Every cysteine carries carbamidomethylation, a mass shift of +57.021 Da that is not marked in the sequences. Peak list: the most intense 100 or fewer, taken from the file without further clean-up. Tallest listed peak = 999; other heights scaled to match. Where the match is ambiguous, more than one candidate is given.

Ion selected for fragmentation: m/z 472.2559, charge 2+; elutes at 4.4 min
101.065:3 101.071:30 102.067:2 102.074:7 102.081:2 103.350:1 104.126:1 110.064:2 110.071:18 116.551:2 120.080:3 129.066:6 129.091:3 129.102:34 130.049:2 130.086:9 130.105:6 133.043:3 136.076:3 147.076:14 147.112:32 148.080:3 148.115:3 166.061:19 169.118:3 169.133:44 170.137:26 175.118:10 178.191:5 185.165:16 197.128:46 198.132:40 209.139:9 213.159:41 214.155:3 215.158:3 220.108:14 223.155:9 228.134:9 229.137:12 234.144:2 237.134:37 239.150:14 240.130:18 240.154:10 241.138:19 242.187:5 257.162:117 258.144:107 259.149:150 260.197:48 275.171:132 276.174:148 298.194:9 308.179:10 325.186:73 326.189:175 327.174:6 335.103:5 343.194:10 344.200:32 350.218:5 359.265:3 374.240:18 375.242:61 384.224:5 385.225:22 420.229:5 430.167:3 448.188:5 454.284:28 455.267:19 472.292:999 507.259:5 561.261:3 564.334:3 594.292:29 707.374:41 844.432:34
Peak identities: 147.112 y1; 260.197 y2; 420.229 y3; 507.259 y4; 594.292 y5; 707.374 y6; 844.432 y7; 237.134 b2; 350.218 b3; 129.102 y1-H2O; 130.086 y1-NH3; 242.187 y2-H2O; 209.139 a2; 110.071 Imm-H; 133.043 Imm-C(cam); 130.105 y1-H2O 13C; 148.115 y1 13C
Rank 1: VHISSCLK, confident
Calculated monoisotopic mass: 942.4957 Da; Precursor mass error: +1.7 ppm; Share of listed intensity explained: 11%; Cleavages seen: 7 of 7; Neutral mass: 942.497 Da; Residues whose order the peaks leave open: none

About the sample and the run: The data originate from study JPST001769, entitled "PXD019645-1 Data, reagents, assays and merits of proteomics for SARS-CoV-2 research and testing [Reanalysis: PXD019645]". Digestion protease: trypsin. Analysis was carried out on Orbitrap Fusion Lumos.